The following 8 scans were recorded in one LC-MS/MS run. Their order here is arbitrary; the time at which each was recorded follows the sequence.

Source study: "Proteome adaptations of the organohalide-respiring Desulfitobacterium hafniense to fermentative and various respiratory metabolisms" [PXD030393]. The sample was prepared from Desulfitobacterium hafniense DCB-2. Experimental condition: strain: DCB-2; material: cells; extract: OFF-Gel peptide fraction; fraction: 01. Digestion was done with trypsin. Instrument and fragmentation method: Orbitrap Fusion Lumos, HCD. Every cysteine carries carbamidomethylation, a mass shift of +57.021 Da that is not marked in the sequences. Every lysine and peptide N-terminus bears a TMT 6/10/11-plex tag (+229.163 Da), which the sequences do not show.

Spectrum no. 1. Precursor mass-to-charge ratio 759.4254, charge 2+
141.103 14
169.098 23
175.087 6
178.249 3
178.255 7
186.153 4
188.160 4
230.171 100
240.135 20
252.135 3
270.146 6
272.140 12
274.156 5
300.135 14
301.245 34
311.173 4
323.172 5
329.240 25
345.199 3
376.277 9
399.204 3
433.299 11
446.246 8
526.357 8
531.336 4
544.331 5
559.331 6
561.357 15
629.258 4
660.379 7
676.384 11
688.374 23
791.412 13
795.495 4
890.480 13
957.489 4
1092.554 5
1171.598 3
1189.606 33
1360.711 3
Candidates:
1) VPW[Oxidation]VDDQGK, strong
Annotated peaks:
mz,ion
230.171,intact tag
301.245,a1
1189.606,y8
329.240,b1
561.357,y3
791.412,y5
890.480,y6
676.384,y4
433.299,y2
376.277,y1
544.331,y3-NH3
1092.554,y7
957.489,b6
629.258,int. PW[Oxidation]VDD
399.204,int. PW[Oxidation]V
1171.598,y8-H2O
Elution time: 82.3 minutes

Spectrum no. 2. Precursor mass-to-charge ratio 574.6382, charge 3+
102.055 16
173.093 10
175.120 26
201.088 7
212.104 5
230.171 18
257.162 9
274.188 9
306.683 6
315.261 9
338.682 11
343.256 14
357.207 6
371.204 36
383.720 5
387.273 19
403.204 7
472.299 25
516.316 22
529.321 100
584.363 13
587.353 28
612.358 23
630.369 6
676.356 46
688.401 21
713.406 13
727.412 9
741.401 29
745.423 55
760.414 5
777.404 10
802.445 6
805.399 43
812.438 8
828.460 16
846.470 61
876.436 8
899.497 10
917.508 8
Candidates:
1) IEGM[Oxidation]EATGTAQ[Deamidated]IVR, very strong
Annotated peaks:
mz,ion
529.321,b3
846.470,y8
745.423,y7
676.356,b4
805.399,b5
741.401,b5-CH4SO
587.353,y5
175.120,y1
472.299,b2
612.358,b4-CH4SO
516.316,y4
688.401,y6
387.273,y3
230.171,intact tag
828.460,y8-H2O
102.055,E immonium
343.256,b1
777.404,a5
173.093,int. AT
899.497,y9-H2O
727.412,y7-H2O
257.162,y2-NH3
315.261,a1
274.188,y2
876.436,b6
917.508,y9
812.438,b6-CH4SO
201.088,int. EA
Elution time: 72.4 minutes

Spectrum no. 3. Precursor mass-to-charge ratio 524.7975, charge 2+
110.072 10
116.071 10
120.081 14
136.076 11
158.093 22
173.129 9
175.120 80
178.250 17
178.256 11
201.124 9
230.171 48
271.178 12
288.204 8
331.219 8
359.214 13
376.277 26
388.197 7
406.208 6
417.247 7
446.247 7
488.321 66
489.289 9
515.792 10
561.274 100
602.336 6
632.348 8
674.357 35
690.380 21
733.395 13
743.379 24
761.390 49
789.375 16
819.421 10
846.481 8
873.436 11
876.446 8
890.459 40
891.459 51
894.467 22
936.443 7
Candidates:
1) ESDLSLR, very strong
Annotated peaks:
mz,ion
561.274,b3
175.120,y1
488.321,y4
761.390,b5
230.171,intact tag
674.357,b4
743.379,b5-H2O
158.093,y1-NH3
690.380,y6
733.395,a5
359.214,b1
271.178,y2-NH3
515.792,precursor-H2O^2
201.124,int. LS
173.129,int. LS-CO
288.204,y2
331.219,a1
446.247,b2
Elution time: 64.2 minutes

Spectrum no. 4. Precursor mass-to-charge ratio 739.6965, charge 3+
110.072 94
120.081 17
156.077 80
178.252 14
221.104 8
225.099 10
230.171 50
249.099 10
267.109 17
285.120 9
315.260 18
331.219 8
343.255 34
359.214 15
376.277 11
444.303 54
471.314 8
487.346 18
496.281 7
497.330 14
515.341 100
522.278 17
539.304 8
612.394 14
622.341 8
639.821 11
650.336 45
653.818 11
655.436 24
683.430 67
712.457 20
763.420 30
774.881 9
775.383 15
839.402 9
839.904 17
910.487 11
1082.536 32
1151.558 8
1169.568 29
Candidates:
1) EYQIFGDSHLEEIAAEH, very strong
Annotated peaks:
mz,ion
110.072,H immonium
156.077,y1
230.171,intact tag
650.336,b3
1082.536,b7
763.420,b4
1169.568,b8
522.278,b2
267.109,y2-H2O
120.081,F immonium
839.904,b12^2 M+1
775.383,b11^2 M+1
359.214,b1
653.818,b9^2
910.487,b5
225.099,int. SH
839.402,b12^2
774.881,b11^2
285.120,y2
622.341,a3
1151.558,b8-H2O
331.219,a1
Elution time: 92.3 minutes

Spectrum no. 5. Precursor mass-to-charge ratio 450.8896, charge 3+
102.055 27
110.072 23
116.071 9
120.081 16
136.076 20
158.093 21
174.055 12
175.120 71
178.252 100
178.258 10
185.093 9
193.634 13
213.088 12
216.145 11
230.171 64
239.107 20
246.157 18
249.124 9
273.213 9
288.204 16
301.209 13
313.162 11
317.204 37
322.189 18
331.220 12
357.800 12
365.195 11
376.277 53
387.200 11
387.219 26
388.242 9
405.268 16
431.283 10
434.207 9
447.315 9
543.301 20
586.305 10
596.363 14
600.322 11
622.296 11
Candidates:
1) SPEGEQEW[Trp->Kynurenin]R, strong
Annotated peaks:
mz,ion
175.120,y1
230.171,intact tag
317.204,b1
102.055,E immonium
158.093,y1-NH3
239.107,y3-NH3^2
543.301,b3
622.296,y4
365.195,y2
600.322,b4
Elution time: 54.7 minutes

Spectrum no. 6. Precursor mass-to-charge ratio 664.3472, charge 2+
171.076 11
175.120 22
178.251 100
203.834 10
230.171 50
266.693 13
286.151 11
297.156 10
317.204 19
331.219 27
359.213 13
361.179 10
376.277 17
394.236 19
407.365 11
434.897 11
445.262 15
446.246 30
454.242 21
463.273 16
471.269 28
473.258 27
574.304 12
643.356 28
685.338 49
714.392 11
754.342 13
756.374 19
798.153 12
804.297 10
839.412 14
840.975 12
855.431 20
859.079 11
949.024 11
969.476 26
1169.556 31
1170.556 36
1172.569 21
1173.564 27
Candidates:
1) ENPDATPAQR, very strong
Annotated peaks:
mz,ion
230.171,intact tag
685.338,b4
471.269,y4
643.356,y6
473.258,b2
331.219,a1
969.476,y9
175.120,y1
454.242,y4-NH3
855.431,y8
756.374,b5
445.262,a2
839.412,b6-H2O
359.213,b1
286.151,y2-NH3
297.156,int. PAQ
Elution time: 44.0 minutes

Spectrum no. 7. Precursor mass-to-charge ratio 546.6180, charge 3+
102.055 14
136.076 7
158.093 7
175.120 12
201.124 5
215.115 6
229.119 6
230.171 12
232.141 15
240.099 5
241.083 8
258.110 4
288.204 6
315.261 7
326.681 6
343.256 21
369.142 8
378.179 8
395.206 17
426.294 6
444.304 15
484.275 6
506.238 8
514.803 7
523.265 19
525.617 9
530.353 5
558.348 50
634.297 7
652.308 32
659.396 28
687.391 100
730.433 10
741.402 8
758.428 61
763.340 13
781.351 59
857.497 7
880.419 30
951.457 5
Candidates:
1) ITNEAVEQ[Deamidated]QYGR, very strong
Annotated peaks:
mz,ion
687.391,b4
758.428,b5
781.351,y6
558.348,b3
652.308,y5
880.419,y7
659.396,a4
343.256,b1
523.265,y4
395.206,y3
232.141,y2
444.304,b2
102.055,E immonium
763.340,y6-H2O
230.171,intact tag
175.120,y1
730.433,a5
741.402,b5-NH3
378.179,y3-NH3
506.238,y4-NH3
857.497,b6
315.261,a1
158.093,y1-NH3
136.076,Y immonium
215.115,y2-NH3
229.119,int. VE
426.294,b2-H2O
530.353,a3
951.457,y8
201.124,int. VE-CO
258.110,int. Q[Deamidated]Q
Elution time: 68.3 minutes

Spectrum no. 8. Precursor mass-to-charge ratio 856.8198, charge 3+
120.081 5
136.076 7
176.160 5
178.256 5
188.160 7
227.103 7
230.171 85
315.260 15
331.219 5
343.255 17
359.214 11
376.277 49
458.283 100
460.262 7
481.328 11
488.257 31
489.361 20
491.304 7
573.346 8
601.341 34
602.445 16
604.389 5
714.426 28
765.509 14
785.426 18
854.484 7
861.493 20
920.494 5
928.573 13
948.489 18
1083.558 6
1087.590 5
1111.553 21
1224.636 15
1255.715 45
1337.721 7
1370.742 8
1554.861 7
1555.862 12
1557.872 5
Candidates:
1) EQ[Deamidated]LIFPEIEYDKIDK, very strong
Annotated peaks:
mz,ion
230.171,intact tag
376.277,y1
601.341,b3
488.257,b2
714.426,b4
861.493,b5
481.328,y4^2
359.214,b1
573.346,a3
854.484,y10^2
460.262,a2
491.304,y2
136.076,Y immonium
120.081,F immonium
331.219,a1
604.389,y3
1087.590,b7
Elution time: 106.5 minutes